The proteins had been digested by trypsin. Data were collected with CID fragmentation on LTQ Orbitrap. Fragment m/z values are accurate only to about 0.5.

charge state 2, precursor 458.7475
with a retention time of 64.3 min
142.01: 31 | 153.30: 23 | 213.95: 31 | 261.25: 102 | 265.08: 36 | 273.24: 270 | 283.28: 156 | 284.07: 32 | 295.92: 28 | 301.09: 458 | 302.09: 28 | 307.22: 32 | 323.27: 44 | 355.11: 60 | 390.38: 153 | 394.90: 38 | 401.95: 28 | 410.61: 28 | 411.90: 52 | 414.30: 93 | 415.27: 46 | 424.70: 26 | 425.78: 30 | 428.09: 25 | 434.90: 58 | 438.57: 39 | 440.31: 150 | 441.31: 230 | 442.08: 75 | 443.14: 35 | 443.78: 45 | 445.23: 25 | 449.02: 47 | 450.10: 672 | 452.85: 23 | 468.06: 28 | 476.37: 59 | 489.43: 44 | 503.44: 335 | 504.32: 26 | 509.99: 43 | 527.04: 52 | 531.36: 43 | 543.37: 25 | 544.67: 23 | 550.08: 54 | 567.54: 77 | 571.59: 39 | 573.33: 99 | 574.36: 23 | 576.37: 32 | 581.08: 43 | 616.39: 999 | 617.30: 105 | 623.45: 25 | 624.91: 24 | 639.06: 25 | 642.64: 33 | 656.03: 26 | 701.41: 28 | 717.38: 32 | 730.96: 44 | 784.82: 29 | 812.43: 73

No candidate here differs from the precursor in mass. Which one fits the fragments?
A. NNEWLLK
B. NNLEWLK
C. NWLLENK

C, NWLLENK. Matched b and y ions: 2 for A, 1 for B and 9 for C.

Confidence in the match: confident
Assignments:
- 261.25: y2+
- 273.24: a2+
- 283.28: b2-H2O+
- 301.09: b2+
- 390.38: y3+
- 414.30: b3+
- 450.10: p-H2O++
- 503.44: y4+
- 504.32: y4+ M+1
- 616.39: y5+
- 617.30: y5+ M+1